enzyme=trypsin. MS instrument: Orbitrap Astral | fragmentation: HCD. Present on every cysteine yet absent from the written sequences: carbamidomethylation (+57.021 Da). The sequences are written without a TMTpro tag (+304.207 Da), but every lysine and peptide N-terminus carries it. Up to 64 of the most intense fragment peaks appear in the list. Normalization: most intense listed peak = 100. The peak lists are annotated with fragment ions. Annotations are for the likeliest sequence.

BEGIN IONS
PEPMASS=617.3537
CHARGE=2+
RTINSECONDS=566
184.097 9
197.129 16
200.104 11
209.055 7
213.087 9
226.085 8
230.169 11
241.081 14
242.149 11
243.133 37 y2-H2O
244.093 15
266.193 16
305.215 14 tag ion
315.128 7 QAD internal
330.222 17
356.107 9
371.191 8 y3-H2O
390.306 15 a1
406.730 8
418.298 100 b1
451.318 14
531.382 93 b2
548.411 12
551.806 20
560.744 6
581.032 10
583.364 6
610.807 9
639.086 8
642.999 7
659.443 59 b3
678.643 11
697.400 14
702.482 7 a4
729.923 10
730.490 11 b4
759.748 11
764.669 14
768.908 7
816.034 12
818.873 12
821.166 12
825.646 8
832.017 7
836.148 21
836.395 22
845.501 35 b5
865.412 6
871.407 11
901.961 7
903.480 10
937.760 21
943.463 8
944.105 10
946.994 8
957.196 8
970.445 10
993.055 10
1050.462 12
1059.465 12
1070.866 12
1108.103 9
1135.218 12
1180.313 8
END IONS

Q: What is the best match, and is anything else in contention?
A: ILQADQEL (probable, 95%)

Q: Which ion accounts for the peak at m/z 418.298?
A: m/z 418.298 represents b1, namely the first residue (I), charge 1+.